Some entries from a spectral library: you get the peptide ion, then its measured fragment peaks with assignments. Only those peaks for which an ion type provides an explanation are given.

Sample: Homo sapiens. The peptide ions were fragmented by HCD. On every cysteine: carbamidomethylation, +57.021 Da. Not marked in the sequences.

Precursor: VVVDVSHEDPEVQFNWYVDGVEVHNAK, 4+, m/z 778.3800
213.0867   12 (DP internal)
218.1498   9 (y2)
227.1025   30 (PE internal)
228.1346   14 (VQ internal)
234.1242   14 (FN-CO internal)
252.1083   13 (HN internal)
262.1182   41 (FN internal)
267.1096   12 (HE internal)
326.1701   9 (PEV internal)
332.1931   25 (y3)
454.2285   12 (PEVQ internal)
469.2498   84 (y4)
568.3195   27 (y5)
697.3578   46 (y6)
853.4572   80 (y8)
968.4772   92 (y9)
980.4723   51 (b9)
1067.5530   100 (y10)
1206.5645   54 (b11)
1230.6046   71 (y11)
1305.6239   32 (b12)
1416.6803   15 (y12)
1530.7262   10 (y13)
Est. probability: 99%

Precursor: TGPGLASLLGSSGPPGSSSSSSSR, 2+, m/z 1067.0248
155.0814   4 (GP internal)
175.1189   4 (y1)
262.1508   4 (y2)
268.1664   5 (PGL internal)
295.1403   5 (b4-H2O)
313.1511   4 (b4)
339.2041   8 (PGLA internal)
349.1826   5 (y3)
398.2400   12 (a5)
408.2250   14 (b5-H2O)
426.2343   15 (b5)
436.2105   5 (y4)
469.2788   7 (a6)
479.2610   25 (b6-H2O)
497.2710   15 (b6)
523.2461   5 (y5)
539.3200   3 (PGLASL internal)
566.2911   4 (b7-H2O)
584.3044   5 (b7)
610.2735   6 (y6)
669.3899   5 (a8)
679.3774   24 (b8-H2O)
697.3065   6 (y7)
697.3918   7 (b8)
782.4783   4 (a9)
792.4607   24 (b9-H2O)
810.4692   17 (b9)
841.3604   6 (y9)
849.4794   10 (b10-H2O)
867.4930   4 (b10)
936.5157   5 (b11-H2O)
938.4169   11 (y10)
954.5209   4 (b11)
978.9873   3 (y22-H2O^2+)
987.9892   24 (y22^2+)
1023.5534   5 (b12-H2O)
1035.4697   60 (y11)
1058.0216   13 (parent-H2O^2+)
1080.5690   8 (b13-H2O)
1092.4912   51 (y12)
1098.5790   4 (b13)
1179.5232   34 (y13)
1266.5579   27 (y14)
1305.5703   5 (y15-H2O)
1323.5768   100 (y15)
1436.6606   50 (y16)
1549.7438   14 (y17)
1636.7797   30 (y18)
1707.8098   21 (y19)
Est. probability: 99%

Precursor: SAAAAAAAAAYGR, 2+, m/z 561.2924
115.0875   5 (AA-CO internal)
131.0822   16 (a2)
143.0823   14 (AA internal)
159.0773   41 (b2)
175.1199   13 (y1)
212.1039   9 (b3-H2O)
214.1197   20 (AAA internal)
230.1146   63 (b3)
232.1418   6 (y2)
273.1576   7 (a4)
283.1414   23 (b4-H2O)
285.1572   17 (AAAA internal)
301.1522   29 (b4)
344.1938   7 (a5)
354.1789   28 (b5-H2O)
372.1895   21 (b5)
378.1791   6 (y3-NH3)
395.2049   11 (y3)
425.2165   17 (b6-H2O)
443.2272   12 (b6)
466.2438   23 (y4)
496.2541   8 (b7-H2O)
514.2648   8 (b7)
537.2808   43 (y5)
567.2894   4 (b8-H2O)
608.3181   61 (y6)
679.3555   87 (y7)
750.3931   100 (y8)
821.4304   78 (y9)
892.4667   39 (y10)
963.5059   16 (y11)
Est. probability: 99%